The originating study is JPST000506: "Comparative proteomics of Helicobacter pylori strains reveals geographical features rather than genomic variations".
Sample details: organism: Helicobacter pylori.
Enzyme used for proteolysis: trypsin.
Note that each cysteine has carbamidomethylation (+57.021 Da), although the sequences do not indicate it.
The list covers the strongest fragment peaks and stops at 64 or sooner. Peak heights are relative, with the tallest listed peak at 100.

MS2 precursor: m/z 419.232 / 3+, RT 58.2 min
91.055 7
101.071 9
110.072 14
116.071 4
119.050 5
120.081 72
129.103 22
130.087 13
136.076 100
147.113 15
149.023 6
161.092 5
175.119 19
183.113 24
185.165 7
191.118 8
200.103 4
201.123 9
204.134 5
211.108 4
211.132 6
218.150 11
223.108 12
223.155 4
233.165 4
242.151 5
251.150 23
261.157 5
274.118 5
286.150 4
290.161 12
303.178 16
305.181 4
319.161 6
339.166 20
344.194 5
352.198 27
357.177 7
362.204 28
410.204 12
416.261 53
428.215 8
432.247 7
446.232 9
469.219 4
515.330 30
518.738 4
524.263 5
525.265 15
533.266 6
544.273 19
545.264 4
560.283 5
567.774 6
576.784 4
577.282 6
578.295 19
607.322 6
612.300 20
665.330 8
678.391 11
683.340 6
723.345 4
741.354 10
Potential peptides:
1. HLTPEYVIQR - low, 50%
2. HITPEYVIQR - low, 50%
Observed mass: 1254.674 Da
Explained peaks (top candidate): 175.119 -> y1, 303.178 -> y2, 416.261 -> y3, 515.330 -> y4, 678.391 -> y5, 251.150 -> b2, 352.198 -> b3, 578.295 -> b5, 741.354 -> b6, 286.150 -> y2-NH3, 560.283 -> b5-H2O, 723.345 -> b6-H2O, 223.155 -> a2, 242.151 -> int. IQ, 101.071 -> Imm-Q, 110.072 -> Imm-H, 136.076 -> Imm-Y
Looks chimeric with: EVQAFASYGSAK [z=3] - 147.113 -> y1, 218.150 -> y2, 305.181 -> y3, 357.177 -> b3, 362.204 -> y4, 428.215 -> b4, 525.265 -> y5, 612.300 -> y6, 683.340 -> y7